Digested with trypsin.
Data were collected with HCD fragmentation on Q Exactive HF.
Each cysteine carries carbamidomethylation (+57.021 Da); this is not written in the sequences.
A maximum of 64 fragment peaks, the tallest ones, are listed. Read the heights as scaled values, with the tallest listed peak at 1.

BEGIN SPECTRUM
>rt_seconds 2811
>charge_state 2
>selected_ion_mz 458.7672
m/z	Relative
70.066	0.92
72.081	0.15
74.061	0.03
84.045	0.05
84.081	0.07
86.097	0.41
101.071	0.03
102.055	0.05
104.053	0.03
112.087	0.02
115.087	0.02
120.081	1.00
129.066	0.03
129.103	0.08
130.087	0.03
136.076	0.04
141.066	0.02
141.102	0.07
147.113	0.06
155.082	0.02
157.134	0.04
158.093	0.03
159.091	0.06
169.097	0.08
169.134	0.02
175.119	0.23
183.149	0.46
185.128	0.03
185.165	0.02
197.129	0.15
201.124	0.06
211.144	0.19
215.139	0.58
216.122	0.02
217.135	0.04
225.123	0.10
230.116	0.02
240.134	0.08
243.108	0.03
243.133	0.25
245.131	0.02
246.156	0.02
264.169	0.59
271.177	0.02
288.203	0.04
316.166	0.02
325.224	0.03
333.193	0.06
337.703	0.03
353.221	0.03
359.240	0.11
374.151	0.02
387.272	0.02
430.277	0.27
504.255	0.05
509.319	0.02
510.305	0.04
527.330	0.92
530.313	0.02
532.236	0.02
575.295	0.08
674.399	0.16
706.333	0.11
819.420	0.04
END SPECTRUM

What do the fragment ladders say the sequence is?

Precursor at m/z 458.7672 and 2+, hence neutral mass 915.520 Da.

Reading the y ions from the C-terminus, with water plus a proton (19.018) as the start:
y1 175.119: +156.101 = R
y2 288.203: +113.084 = L/I
y3 359.240: +71.037 = A
y4 430.277: +71.037 = A
y5 527.330: +97.053 = P
y6 674.399: +147.069 = F
What remains between the final y ion and the whole peptide (MH+)? 242.13 = maybe E + L/I, or K + N; order not shown

So far the sequence reads (242.13 Da)FPAALR, with masses in place of the unread parts. L stands for leucine or isoleucine, which have the same mass.

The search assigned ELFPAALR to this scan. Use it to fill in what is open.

EL accounts for the 242.13 gap (calc. 242.127).
Peptide mass: 915.518 Da (calculated).

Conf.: 99%
What each peak is: 70.066 -> imm(P) | 84.045 -> imm(E-18) | 86.097 -> imm(L/I) | 102.055 -> a1 | 112.087 -> imm(R-17) | 120.081 -> imm(F) | 141.102 -> internal PA-28 | 157.134 -> internal AL-28 | 158.093 -> y1-17 | 169.097 -> internal PA | 175.119 -> y1 | 185.128 -> internal AL | 215.139 -> a2 | 217.135 -> internal FP-28 | 225.123 -> b2-18 | 240.134 -> internal PAA | 243.133 -> b2 | 245.131 -> internal FP | 264.169 -> y5(2+) | 271.177 -> y2-17 | 288.203 -> y2 | 316.166 -> internal FPA | 337.703 -> y6(2+) | 353.221 -> internal PAAL | 359.240 -> y3 | 430.277 -> y4 | 510.305 -> y5-17 | 527.330 -> y5 | 674.399 -> y6